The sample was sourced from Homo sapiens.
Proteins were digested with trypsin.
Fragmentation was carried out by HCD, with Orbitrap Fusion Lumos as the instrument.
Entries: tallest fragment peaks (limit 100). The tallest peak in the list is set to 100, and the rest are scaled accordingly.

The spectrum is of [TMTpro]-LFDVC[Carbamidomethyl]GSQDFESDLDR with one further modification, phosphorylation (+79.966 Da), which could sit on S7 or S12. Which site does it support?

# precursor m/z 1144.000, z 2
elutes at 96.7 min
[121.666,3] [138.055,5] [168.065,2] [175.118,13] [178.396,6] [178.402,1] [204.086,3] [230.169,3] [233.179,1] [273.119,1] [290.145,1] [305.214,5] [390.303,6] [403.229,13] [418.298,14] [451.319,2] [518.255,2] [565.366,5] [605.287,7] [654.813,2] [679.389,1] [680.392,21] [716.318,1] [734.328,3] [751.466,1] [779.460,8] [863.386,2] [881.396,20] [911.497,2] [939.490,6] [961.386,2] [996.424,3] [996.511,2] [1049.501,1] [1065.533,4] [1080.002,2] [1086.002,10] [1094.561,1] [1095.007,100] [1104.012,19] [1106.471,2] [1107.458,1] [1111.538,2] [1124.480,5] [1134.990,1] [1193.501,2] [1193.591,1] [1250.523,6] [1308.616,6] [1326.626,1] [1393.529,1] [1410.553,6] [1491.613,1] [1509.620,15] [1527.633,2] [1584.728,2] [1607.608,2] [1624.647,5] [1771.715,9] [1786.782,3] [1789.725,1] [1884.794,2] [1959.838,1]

The fragment evidence, y5 at 605.287, y7 at 881.396 and y9 at 1124.480, agrees with S7 but not with S12. Position of the modification: S7. Written out: [TMTpro]-LFDVC[Carbamidomethyl]GS[Phospho]QDFESDLDR.

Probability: 0.99
Peaks accounted for:
- 175.12: y1
- 290.15: y2
- 403.23: y3
- 518.26: y4
- 605.29: y5
- 734.33: y6
- 881.40: y7
- 996.42: y8
- 1124.48: y9
- 1607.61: y13
- 418.30: b1
- 565.37: b2
- 680.39: b3
- 779.46: b4
- 939.49: b5
- 996.51: b6
- 273.12: y2-NH3
- 716.32: y6-H2O
- 863.39: y7-H2O
- 1106.47: y9-H2O
- 1107.46: y9-NH3
- 1193.50: y10-H3PO4
- 1250.52: y11-H3PO4
- 1410.55: y12-H3PO4
- 1509.62: y13-H3PO4
- 1624.65: y14-H3PO4
- 1771.72: y15-H3PO4
- 1065.53: b7-H3PO4
- 1193.59: b8-H3PO4
- 1308.62: b9-H3PO4
- 1584.73: b11-H3PO4
- 1786.78: b13-H3PO4
- 390.30: a1
- 751.47: a4
- 911.50: a5
- 1095.01: precursor-H3PO4 2+
- 1134.99: precursor-H2O 2+
- 305.21: whole tag